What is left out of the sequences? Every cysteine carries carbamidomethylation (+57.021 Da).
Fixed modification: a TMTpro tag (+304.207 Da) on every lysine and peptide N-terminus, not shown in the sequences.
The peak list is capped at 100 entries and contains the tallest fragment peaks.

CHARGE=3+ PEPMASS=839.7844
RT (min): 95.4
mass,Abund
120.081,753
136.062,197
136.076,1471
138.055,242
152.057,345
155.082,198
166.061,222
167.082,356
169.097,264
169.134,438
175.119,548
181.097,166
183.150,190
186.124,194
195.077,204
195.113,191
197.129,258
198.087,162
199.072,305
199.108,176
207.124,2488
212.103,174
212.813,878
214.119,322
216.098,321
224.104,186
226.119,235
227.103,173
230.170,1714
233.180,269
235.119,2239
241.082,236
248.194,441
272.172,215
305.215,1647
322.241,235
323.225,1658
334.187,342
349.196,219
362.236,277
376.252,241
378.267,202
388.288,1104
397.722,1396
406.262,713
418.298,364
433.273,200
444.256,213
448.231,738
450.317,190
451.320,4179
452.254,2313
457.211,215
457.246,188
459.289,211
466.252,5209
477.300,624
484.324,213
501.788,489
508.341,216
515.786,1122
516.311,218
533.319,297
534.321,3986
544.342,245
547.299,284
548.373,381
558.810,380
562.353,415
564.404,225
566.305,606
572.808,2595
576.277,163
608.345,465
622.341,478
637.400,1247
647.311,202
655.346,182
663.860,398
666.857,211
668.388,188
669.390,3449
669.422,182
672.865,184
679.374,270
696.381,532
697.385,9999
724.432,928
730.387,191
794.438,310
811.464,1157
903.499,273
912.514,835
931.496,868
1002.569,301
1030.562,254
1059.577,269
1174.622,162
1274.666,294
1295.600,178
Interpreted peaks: 451.320: y1 +K | 637.400: y2 +W | 724.432: y3 +S | 811.464: y4 +S | 912.514: y5 +T | 1059.577: y6 +F | 1274.666: y8 +TN | 406.262: b1 +T | 477.300: b2 +A | 534.321: b3 +G | 697.385: b4 +Y | 794.438: b5 +P | 931.496: b6 +H | 466.252: b6++ | 1030.562: b7 +V | 515.786: b7++ | 572.808: b8++ +N | 622.341: b9++ +V | 672.865: b10++ +T | 397.722: y4-NH3++ | 459.289: b2-H2O | 516.311: b3-H2O | 679.374: b4-H2O | 457.246: b6-H2O++ | 663.860: b10-H2O++ | 378.267: a1 | 669.390: a4 | 903.499: a6 | 1002.569: a7 | 186.124: int(VN-CO) | 198.087: int(TN-H2O) | 207.124: int(PH-CO) | 214.119: int(VN) | 216.098: int(TN) | 235.119: int(PH) | 334.187: int(PHV) | 448.231: int(PHVN) | 547.299: int(PHVNV) | 120.081: F immonium | 136.076: Y immonium | 305.215: cleaved tag
Rank 1: TAGYPHVNVTNFTSSWK
Estimated probability: 99%
Alternative assignments: none in contention
Modifications: only the fixed ones; Elemental formula: C103[13C]14H175N25[15N]4O32; Calculated monoisotopic mass: 2516.3309 Da; Share of listed intensity explained: 71%; Bonds covered: 16 of 16; Precursor neutral mass: 2516.331 Da

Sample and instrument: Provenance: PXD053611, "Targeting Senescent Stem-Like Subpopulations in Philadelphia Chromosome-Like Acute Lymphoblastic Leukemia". The sample was obtained from Mus musculus. Sample details: run type: fraction series; material: leukemia cells from xenograft; health: CRLF2-rearranged Ph-like B-cell acute lymphoblastic leukemia; treatment: ruxolitinib in vivo; extract: TiO2 phosphopeptide enrichment; mixed channels: ruxolitinib 0, 3, 7, 28, 56 days in two xenograft models; fraction: 15. The digestion used trypsin. Recorded with HCD fragmentation (instrument: Q Exactive HF).